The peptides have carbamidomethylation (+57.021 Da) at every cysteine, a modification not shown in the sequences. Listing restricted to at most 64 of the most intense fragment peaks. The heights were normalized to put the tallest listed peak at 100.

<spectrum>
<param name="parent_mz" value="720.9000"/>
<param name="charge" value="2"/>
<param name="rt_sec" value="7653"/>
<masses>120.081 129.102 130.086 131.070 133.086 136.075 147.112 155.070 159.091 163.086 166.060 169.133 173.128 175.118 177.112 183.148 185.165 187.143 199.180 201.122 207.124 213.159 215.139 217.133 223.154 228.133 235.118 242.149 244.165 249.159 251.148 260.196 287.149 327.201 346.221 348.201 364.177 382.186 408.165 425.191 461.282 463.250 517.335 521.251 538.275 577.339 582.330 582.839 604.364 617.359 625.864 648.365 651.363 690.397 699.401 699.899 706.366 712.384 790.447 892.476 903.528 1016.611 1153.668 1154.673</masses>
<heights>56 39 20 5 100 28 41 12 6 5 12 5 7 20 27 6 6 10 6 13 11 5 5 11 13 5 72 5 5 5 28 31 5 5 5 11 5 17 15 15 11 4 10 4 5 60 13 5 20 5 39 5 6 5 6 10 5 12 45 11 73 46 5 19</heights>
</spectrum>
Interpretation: [Carbamyl]-FPHLLWSGTVLK - 0.99
PTMs: carbamylation on the N-terminus
Molecular formula: C70H105N17O16
Bonds covered: 9 of 11
Protein match: Phosphatidylinositol 4-kinase alpha (PI4KA, P42356)
Position in protein: 997-1008
Measured neutral mass: 1439.785 Da
Matched peaks: 120.081 is Imm-F, 129.102 is y1-18, 130.086 is y1-17, 147.112 is y1, 159.091 is Imm-W, 163.086 is a1, 173.128 is internal TV-28, 185.165 is internal VL-28, 201.122 is internal TV, 207.124 is internal PH-28, 213.159 is internal VL, 223.154 is internal HL-28, 235.118 is internal PH, 251.148 is internal HL, 260.196 is y2, 348.201 is internal PHL, 425.191 is b3, 461.282 is internal PHLL, 517.335 is y5, 538.275 is b4, 577.339 is y10^2, 604.364 is y6, 625.864 is y11^2, 651.363 is b5, 712.384 is prec-17^2, 790.447 is y7, 903.528 is y8, 1016.611 is y9, 1153.668 is y10

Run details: The sample material stems from Homo sapiens. Proteolytic enzyme: trypsin. Fragmentation: HCD.